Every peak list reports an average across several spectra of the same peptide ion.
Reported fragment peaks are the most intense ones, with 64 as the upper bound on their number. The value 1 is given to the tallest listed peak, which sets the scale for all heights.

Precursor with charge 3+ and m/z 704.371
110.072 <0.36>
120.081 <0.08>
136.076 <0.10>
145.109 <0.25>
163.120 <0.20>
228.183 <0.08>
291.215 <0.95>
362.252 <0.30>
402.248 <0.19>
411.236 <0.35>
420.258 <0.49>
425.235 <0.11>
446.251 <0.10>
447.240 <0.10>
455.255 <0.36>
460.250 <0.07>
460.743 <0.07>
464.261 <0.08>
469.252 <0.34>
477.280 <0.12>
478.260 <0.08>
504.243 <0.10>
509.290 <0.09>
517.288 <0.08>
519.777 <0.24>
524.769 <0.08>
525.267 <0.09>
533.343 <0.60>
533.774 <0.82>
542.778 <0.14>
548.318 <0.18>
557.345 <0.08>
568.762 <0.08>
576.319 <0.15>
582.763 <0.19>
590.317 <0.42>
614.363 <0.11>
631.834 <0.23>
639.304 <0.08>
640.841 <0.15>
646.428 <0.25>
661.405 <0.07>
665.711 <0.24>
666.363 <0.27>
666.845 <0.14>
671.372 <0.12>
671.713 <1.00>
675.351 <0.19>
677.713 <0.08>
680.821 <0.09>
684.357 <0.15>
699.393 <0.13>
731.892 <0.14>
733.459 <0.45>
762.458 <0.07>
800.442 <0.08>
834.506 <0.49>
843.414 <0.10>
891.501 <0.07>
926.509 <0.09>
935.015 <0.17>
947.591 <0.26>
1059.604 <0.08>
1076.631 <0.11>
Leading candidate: [iTRAQ4plex]-SERLS[Phospho]THELTSLLEK[iTRAQ4plex], probability 70% / [iTRAQ4plex]-SERLST[Phospho]HELTSLLEK[iTRAQ4plex], probability 20% / [iTRAQ4plex]-S[Phospho]ERLSTHELTSLLEK[iTRAQ4plex], probability 10%
The fragments leave the site open.
Protein match: Myosin phosphatase Rho-interacting protein (Mprip, P97434)
Protein positions: 666-680
Ions assigned (best match):
immonium H	110.072
whole tag	145.109
y1	291.215
y2-H2O	402.248
y2	420.258
b7-H3PO4^2	469.252
b3	517.288
y3	533.343
b8-H3PO4^2	533.774
b8^2	582.763
b9-H3PO4^2	590.317
b9^2	639.304
b10-H3PO4^2	640.841
y4	646.428
parent-H3PO4^3	671.713
b10-H2O^2	680.821
b11-H3PO4^2	684.357
b5-H3PO4	699.393
y5	733.459
b6-H3PO4	800.442
y6	834.506
y14-H3PO4^2	891.501
y7	947.591
y8-NH3	1059.604
y8	1076.631

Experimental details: The sample was obtained from Mus musculus. Fragmentation mode: HCD.